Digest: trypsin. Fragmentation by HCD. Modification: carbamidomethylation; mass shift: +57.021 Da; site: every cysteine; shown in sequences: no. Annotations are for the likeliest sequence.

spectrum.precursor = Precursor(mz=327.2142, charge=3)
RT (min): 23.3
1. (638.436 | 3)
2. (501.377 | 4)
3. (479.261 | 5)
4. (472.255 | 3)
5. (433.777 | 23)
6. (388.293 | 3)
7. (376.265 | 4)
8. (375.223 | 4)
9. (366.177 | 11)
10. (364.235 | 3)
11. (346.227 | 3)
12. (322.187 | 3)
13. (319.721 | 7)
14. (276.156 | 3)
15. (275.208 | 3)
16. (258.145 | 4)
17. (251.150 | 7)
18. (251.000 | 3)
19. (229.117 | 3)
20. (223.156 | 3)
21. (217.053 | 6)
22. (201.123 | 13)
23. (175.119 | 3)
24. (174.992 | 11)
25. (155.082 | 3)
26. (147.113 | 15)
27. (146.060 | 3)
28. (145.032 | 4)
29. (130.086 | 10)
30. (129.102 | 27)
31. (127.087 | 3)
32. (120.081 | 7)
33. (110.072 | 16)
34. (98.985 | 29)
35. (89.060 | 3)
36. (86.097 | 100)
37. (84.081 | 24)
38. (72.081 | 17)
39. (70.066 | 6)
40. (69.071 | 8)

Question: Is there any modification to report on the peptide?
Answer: Nope.

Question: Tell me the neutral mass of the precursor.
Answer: By the relation M = (m/z − 1.00728) × 3, M is 978.621 Da.

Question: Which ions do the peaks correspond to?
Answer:
m/z 147.113: y(1) +K
m/z 275.208: y(2) +K
m/z 388.293: y(3) +L
m/z 501.377: y(4) +L
m/z 638.436: y(5) +H
m/z 319.721: y(5)^2
m/z 376.265: y(6)^2 +L
m/z 433.777: y(7)^2 +D
m/z 229.117: b(2) +ID
m/z 479.261: b(4) +LH
m/z 129.102: y(1)-18
m/z 130.086: y(1)-17
m/z 201.123: a(2)
m/z 223.156: internal-LH-28
m/z 251.150: internal-LH
m/z 364.235: internal-LHL
m/z 366.177: internal-DLH
m/z 84.081: Imm-K-17
m/z 86.097: Imm-L/I
m/z 110.072: Imm-H

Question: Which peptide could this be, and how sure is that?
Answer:
- IDLHLLKK: 0.99

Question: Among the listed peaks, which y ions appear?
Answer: y1, y2, y3, y4, y5, y6 and y7.

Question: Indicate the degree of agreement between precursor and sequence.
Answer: Since the calculated m/z is 327.2148, the error works out to -1.9 ppm.

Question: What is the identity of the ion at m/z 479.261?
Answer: The peak at m/z 479.261 belongs to b(4), i.e. the first 4 residues (IDLH), charge 1+.

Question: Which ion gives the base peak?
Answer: Assignment for m/z 86.097: Imm-L/I, i.e. the immonium ion of leucine or isoleucine.